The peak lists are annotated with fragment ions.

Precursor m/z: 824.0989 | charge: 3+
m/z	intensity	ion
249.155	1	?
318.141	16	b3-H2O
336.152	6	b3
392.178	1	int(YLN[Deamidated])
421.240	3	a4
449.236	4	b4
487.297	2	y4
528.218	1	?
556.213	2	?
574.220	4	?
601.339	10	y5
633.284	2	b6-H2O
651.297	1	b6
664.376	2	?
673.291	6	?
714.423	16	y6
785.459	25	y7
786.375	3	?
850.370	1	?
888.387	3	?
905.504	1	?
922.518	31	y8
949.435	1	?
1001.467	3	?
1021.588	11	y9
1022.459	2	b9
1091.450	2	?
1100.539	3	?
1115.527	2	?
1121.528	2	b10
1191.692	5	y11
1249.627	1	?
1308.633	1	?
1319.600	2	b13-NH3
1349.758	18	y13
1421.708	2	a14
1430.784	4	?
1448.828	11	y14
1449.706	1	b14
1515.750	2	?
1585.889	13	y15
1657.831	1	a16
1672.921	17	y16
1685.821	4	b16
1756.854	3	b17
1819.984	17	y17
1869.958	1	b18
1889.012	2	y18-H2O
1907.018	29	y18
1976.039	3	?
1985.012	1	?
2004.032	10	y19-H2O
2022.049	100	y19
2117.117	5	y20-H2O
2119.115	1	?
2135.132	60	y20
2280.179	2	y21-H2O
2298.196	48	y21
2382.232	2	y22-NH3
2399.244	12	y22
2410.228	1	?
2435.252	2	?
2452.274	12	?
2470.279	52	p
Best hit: ATYLN[Deamidated]SFSHVGTGIVHAINNVVR
Estimated probability: 0.99
Modified residues: deamidation on N5 | Formula: C110H172N32O33 | Monoisotopic mass: 2469.2765 Da | Explained intensity: 89% | Protein match: Collagen alpha-2(VI) chain (Col6a2, Q02788)

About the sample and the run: Organism: Mus musculus. Conditions of this sample: material: sperm from caudal epididymis; time: 8 weeks old; multiplexed genotypes: Tmem232 knockout and wild type. Proteolysis was carried out with trypsin. These spectra were measured on timsTOF Pro. The peak lists were processed by MaxQuant, which moves fragments of known charge to their 1+ m/z.